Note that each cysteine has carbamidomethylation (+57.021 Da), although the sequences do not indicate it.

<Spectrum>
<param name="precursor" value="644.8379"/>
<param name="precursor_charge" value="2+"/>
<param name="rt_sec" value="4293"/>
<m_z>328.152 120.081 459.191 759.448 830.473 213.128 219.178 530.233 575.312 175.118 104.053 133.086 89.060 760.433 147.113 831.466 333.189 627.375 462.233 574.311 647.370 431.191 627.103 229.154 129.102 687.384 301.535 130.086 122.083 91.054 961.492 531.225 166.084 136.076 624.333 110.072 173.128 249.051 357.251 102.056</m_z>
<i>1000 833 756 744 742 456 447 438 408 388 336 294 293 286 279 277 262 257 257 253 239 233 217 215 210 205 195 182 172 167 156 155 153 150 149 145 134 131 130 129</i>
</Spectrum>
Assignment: [+27.9949]-LADMALALESAR
Match probability: 90%
Other possibilities: none found
PTMs: formylation on the N-terminus
Formula: C54H93N15O19S
Calculated mass: 1287.6493 Da
Precursor error: +9.3 ppm
Cleavages seen: 7 of 11
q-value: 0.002
Measured neutral mass: 1287.661 Da
Fragment ions: 175.118 -> y1 | 333.189 -> y3 | 462.233 -> y4 | 575.312 -> y5 | 759.448 -> y7 | 830.473 -> y8 | 328.152 -> b3 | 459.191 -> b4 | 530.233 -> b5 | 102.056 -> imm(E) | 104.053 -> imm(M)

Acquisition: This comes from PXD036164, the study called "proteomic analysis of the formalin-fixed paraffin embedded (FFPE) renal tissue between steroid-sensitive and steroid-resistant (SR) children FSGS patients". Organism: Homo sapiens. Sample conditions: material: kidney biopsy, formalin-fixed paraffin-embedded; clinical group: focal segmental glomerulosclerosis (children). Digestion: trypsin. The peptide ions were fragmented by HCD; the mass spectrometer was Q Exactive HF.